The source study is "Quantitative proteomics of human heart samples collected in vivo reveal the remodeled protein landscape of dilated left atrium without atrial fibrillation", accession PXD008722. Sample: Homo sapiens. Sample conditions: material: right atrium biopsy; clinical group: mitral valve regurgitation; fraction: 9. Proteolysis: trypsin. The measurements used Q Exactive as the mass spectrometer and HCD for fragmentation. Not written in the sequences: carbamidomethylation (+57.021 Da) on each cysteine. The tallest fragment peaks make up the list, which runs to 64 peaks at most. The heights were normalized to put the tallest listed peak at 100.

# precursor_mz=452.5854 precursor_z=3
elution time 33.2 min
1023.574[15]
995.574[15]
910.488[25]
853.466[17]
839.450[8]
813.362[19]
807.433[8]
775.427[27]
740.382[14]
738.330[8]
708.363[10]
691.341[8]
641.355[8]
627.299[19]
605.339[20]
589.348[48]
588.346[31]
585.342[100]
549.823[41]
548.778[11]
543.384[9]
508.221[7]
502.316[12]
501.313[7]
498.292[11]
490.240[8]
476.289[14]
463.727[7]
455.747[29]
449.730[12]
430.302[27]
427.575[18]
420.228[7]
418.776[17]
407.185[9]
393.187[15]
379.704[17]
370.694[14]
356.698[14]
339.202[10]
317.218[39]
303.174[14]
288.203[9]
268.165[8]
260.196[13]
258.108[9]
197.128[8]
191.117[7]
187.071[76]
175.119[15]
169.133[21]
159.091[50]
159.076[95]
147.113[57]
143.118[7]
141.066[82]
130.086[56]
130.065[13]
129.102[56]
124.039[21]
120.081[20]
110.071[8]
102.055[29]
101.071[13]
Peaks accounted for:
147.113 → y1
260.196 → y2
317.218 → y3
430.302 → y4
543.384 → y5
418.776 → y7++
476.289 → y8++
549.823 → y9++
585.342 → y10++
187.071 → b2
258.108 → b3
813.362 → b7
407.185 → b7++
463.727 → b8++
548.778 → b10++
129.102 → y1-H2O
130.086 → y1-NH3
641.355 → y11-NH3++
159.076 → a2
490.240 → internal-AFDR
102.055 → E immonium
110.071 → H immonium
120.081 → F immonium
Assignment: GEAFDRHLLGLK
Confidence: secure
Modifications: none | Elemental formula: C61H98N18O17 | Calculated mass: 1354.7357 Da | Precursor mass error: -1.0 ppm | Share of listed intensity explained: 50% | Bond coverage: 9 of 11 | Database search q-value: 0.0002 | Precursor neutral mass: 1354.734 Da | Stretches of unproven order: G1-E2, R6-H7